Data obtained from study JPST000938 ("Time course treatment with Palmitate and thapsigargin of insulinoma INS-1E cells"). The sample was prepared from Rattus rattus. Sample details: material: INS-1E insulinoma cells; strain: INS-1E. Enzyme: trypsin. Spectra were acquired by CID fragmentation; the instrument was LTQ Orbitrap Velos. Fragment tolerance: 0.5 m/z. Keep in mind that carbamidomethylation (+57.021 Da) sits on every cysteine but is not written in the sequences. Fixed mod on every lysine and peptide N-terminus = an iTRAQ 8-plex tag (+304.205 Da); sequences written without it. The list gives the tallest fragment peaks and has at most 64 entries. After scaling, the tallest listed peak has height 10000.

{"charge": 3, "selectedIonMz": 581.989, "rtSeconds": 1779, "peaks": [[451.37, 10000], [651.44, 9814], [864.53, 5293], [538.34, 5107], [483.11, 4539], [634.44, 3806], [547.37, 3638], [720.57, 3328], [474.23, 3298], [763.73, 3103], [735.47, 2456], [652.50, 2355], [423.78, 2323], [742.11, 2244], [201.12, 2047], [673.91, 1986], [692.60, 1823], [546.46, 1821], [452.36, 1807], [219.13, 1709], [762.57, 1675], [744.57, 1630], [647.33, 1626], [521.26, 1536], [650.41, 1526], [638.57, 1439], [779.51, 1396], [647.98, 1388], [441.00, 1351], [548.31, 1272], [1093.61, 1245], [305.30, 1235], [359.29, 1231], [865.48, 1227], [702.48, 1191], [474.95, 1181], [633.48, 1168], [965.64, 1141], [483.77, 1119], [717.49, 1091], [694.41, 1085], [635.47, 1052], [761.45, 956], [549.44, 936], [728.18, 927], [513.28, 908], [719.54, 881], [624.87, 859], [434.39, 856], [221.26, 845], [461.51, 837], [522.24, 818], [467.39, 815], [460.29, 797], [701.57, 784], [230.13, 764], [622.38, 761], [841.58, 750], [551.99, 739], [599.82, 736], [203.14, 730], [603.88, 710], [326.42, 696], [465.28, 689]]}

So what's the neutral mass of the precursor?
(m/z − 1.00728) × 3 = 1742.945 Da.

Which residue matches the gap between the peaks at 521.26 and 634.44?
Observed difference: 113.18. Matching residue: leucine or isoleucine (L/I). Residue mass: 113.08.

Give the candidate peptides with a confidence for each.
#1 SELTETQAEK: 99%

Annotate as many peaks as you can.
326.42  y3²⁺
423.78  b5-H2O²⁺
441.00  y5²⁺
451.37  y1
452.36  y1 iso1
474.23  b6-H2O²⁺
483.11  b6²⁺
521.26  b2
538.34  b7-H2O²⁺
547.37  b7²⁺
633.48  y3-H2O
634.44  b3
635.47  b3 iso1
638.57  b9-H2O²⁺
647.33  b9²⁺
651.44  y3
652.50  y3 iso1
717.49  b4-H2O
735.47  b4
761.45  y4-H2O
779.51  y4
864.53  b5
865.48  b5 iso1
965.64  b6
1093.61  b7

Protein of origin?
Golgi-associated PDZ and coiled-coil motif-containing protein (Gopc, A0A8I5ZTW6, Rattus norvegicus), residues 104 to 113.

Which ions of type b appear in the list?
b2, b3, b4, b5, b6, b7 and b9.